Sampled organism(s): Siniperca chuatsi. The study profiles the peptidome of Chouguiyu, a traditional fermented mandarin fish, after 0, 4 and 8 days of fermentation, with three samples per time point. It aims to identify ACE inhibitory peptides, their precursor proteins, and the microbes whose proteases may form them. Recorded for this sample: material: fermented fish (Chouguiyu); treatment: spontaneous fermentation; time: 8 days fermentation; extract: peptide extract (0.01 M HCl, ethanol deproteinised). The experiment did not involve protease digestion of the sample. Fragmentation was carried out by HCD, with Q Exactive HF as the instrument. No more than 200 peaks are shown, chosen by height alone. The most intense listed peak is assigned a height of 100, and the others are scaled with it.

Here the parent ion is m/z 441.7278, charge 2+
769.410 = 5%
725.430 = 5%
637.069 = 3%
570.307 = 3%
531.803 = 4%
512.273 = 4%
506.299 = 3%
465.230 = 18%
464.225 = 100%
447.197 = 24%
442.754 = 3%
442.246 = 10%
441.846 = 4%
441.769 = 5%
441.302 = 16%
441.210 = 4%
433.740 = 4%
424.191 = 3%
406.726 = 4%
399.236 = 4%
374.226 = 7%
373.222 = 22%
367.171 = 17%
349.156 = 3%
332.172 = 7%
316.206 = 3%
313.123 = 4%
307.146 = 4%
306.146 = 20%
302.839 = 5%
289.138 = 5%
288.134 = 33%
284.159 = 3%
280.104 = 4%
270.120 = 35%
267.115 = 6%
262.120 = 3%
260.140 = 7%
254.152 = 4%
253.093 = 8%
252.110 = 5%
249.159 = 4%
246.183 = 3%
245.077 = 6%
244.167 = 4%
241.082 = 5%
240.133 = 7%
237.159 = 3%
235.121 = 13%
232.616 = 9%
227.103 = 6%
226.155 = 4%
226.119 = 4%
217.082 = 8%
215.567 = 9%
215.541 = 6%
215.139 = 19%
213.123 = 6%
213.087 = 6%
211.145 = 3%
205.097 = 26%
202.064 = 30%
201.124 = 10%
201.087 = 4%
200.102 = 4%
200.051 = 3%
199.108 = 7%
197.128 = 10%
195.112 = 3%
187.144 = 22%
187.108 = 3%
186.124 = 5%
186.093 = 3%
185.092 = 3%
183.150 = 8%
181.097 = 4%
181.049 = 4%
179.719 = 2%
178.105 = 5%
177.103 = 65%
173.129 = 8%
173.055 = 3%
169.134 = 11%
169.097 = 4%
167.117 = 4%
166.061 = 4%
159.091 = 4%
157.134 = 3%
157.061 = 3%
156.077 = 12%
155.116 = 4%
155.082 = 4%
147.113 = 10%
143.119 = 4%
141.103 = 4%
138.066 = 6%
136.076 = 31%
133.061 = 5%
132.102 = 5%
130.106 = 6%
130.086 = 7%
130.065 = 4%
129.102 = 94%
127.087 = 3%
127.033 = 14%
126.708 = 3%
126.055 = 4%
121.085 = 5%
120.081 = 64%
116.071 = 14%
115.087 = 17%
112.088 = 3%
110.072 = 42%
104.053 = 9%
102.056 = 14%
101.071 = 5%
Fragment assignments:
464.225  y(4)
177.103  a(2)
120.081  Imm-F
110.072  Imm-H
270.120  y(2)
288.134  b(3)-H2O
205.097  b(2)
447.197  y(4)-NH3
187.144  int TL-CO
306.146  b(3)
215.139  int TL
465.230  y(4) isotope
367.171  y(3)
235.121  int PH
197.128  int TL-H2O
232.616  y(4)²⁺
253.093  y(2)-NH3
183.150  int LP-CO
332.172  int PPH
121.085  Imm-F isotope
252.110  y(2)-H2O
133.061  y(1)
289.138  b(3)-H2O isotope
178.105  a(2) isotope
167.117  int PP-CO
307.146  b(3) isotope
195.112  int PP
211.145  int LP
Peptide call: GFTLPPHN, confident
Chemical formula: C41H59N11O11 | Monoisotopic mass: 881.4396 Da | Share of listed intensity explained: 48% | Bond coverage: 6 of 7 | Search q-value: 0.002 | Source protein: creatine kinase (C7ASM1) | Residues: 139-146 | Neutral mass: 881.441 Da | Order not fixed by the main ion series: G1-F2